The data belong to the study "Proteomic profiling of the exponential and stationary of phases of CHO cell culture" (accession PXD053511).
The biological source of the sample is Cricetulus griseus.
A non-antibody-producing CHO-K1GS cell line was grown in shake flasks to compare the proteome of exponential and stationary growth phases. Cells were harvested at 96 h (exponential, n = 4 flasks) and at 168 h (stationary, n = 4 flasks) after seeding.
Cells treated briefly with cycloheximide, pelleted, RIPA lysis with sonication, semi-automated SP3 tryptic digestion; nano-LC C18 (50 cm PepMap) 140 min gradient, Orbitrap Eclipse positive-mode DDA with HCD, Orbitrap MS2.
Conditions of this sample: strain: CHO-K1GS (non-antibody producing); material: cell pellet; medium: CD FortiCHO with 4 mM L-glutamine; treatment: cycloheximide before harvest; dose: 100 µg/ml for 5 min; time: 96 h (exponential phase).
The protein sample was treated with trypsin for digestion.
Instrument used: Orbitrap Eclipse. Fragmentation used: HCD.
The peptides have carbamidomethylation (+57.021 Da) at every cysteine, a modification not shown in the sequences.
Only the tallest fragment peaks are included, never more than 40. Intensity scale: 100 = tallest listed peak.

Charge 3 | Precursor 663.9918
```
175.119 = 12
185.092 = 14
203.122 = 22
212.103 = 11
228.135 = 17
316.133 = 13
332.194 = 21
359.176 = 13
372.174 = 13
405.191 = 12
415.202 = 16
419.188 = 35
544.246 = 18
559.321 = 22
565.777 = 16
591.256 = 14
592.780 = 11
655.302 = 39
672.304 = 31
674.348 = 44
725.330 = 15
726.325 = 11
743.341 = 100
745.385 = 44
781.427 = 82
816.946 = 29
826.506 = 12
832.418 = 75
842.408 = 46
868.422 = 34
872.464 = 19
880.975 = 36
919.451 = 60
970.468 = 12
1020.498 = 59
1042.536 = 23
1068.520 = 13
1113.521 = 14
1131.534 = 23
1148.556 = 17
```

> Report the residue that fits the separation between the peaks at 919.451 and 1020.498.
That is a gap of 101.047, so it matches threonine (T) (residue mass 101.048).

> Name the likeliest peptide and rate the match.
SPMVEQAVQTSSADNLNAK (prob. 99%)

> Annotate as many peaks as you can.
- y3, 332.194
- y5, 559.321
- y6, 674.348
- y7, 745.385
- y8, 832.418
- y9, 919.451
- y10, 1020.498
- y11, 1148.556
- b2, 185.092
- b3, 316.133
- b4, 415.202
- b5, 544.246
- b6, 672.304
- b7, 743.341
- b8, 842.408
- b9, 970.468
- y11-NH3, 1131.534
- y11-H2O++, 565.777
- b7-H2O, 725.330
- internal-VQ, 228.135

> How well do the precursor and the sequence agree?
Since the calculated m/z is 663.9897, the error works out to +3.1 ppm.

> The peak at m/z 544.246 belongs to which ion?
The peak at m/z 544.246 belongs to b5, i.e. the first 5 residues (SPMVE), charge 1+.

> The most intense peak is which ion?
m/z 743.341 is b7: the first 7 residues (SPMVEQA), charge 1+.